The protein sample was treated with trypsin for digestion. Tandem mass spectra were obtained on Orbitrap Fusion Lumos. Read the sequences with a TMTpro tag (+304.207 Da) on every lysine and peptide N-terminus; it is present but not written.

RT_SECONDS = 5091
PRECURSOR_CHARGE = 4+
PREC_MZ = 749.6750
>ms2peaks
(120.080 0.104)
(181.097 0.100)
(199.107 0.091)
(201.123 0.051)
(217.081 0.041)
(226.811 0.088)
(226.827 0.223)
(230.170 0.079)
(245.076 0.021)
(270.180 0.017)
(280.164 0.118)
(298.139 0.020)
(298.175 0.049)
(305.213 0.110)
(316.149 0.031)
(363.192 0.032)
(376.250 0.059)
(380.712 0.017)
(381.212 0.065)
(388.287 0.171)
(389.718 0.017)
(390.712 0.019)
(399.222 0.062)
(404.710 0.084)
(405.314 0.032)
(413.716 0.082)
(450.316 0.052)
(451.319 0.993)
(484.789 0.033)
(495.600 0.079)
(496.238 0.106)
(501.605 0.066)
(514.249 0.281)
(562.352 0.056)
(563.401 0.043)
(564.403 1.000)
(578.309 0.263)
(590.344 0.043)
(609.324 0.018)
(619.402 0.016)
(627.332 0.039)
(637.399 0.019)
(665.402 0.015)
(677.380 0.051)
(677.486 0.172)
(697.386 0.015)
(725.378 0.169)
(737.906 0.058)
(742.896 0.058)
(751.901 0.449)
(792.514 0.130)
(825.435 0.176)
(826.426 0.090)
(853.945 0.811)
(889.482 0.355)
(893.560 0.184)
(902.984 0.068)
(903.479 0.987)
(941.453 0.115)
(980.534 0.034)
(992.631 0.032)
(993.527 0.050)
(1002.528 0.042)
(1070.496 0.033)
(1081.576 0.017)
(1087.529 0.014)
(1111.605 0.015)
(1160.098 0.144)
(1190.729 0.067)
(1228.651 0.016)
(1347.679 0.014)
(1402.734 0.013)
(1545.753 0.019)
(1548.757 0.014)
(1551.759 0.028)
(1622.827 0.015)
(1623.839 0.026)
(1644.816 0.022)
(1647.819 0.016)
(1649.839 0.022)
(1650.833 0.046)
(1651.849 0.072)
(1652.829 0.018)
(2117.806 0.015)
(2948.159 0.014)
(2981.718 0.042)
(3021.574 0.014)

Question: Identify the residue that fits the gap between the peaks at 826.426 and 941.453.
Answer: A residue mass of 115.027, that of aspartate (D), matches the observed gap of 115.027.

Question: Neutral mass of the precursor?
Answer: 2994.671 Da, where the mass equals 4 times (m/z − 1.00728).

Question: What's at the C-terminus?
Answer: K = lysine.

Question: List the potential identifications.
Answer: ASDFTDEKFGVPTVTDIIK, probability 0.99

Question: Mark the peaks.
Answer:
  564.40 y(2)
  451.32 y(1)
  903.48 b(11) 2+
  853.95 b(10) 2+
  751.90 b(8) 2+
  514.25 int(PTVTD)
  578.31 b(3)
  893.56 y(5)
  825.44 b(9) 2+
  677.49 y(3)
  725.38 b(4)
  1160.10 b(16) 2+
  792.51 y(4)
  280.16 int(VPT-H2O)
  941.45 b(6)
  305.21 tag ion
  120.08 Imm-F
  181.10 int(PT-H2O)
  199.11 int(PT)
  826.43 b(5)
  1190.73 y(8)
  399.22 int(PTVT)
  376.25 b(1)
  742.90 b(8)-H2O 2+
  562.35 int(EK)
  677.38 int(DEK)
  201.12 int(TV)
  993.53 b(13)-H2O 2+
  298.18 int(VPT)
  1002.53 b(13) 2+
  217.08 int(TD)
  627.33 int(PTVTDI)
  1070.50 b(7)
  992.63 y(6)
  316.15 int(VTD)
  245.08 int(DE)
  298.14 int(VTD-H2O)
  637.40 int(KFG)
  697.39 a(4)
  665.40 y(10)-NH3 2+